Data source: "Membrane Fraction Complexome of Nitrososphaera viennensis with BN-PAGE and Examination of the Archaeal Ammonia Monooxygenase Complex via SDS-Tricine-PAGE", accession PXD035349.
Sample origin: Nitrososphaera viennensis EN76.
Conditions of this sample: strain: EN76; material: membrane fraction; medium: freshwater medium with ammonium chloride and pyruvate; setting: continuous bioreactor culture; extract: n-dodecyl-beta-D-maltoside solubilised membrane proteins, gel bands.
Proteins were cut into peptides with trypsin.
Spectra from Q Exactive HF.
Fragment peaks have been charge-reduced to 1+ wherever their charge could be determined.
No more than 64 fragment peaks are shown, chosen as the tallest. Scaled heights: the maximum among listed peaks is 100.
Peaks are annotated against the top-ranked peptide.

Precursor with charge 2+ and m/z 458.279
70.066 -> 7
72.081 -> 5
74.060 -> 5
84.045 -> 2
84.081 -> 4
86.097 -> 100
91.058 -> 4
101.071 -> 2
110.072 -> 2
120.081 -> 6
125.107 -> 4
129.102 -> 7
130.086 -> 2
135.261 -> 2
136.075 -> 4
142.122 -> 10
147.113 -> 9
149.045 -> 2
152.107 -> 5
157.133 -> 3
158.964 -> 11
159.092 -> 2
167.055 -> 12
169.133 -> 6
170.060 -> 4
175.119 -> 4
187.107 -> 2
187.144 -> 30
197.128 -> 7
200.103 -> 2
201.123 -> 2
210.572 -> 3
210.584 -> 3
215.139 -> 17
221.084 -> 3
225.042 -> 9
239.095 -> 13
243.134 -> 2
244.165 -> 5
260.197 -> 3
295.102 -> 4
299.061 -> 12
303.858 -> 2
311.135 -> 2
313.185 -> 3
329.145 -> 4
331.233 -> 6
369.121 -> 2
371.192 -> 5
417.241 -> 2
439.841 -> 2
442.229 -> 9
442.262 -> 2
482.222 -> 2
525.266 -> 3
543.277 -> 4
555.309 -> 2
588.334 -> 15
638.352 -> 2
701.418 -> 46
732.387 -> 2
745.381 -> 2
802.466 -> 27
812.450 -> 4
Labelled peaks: 147.11 y1 +K; 260.20 y2 +I; 331.23 y3 +A; 588.33 y5 +EQ; 701.42 y6 +L; 802.47 y7 +T; 215.14 b2 +LT; 129.10 y1-H2O; 130.09 y1-NH3; 442.26 y4-NH3; 197.13 b2-H2O; 638.35 b6-H2O; 187.14 a2; 200.10 int. QA; 243.13 int. LE; 311.14 int. EQA-H2O; 313.19 int. QAI; 329.15 int. EQA; 371.19 int. LEQ; 442.23 int. LEQA; 74.06 immonium T; 84.05 immonium E-H2O; 84.08 immonium K-NH3; 86.10 immonium L/I; 101.07 immonium Q
ID: LTLEQAIK
Certainty: 99%
Modified residues: none | Monoisotopic mass: 914.5437 Da | Matched intensity: 64% | Protein match: 4Fe-4S ferredoxin iron-sulfur binding domain protein (NVIE_000360, A0A060HBR3) | Location: 145-152 | Organism: Nitrososphaera viennensis | Order not shown by the fragments: E4-Q5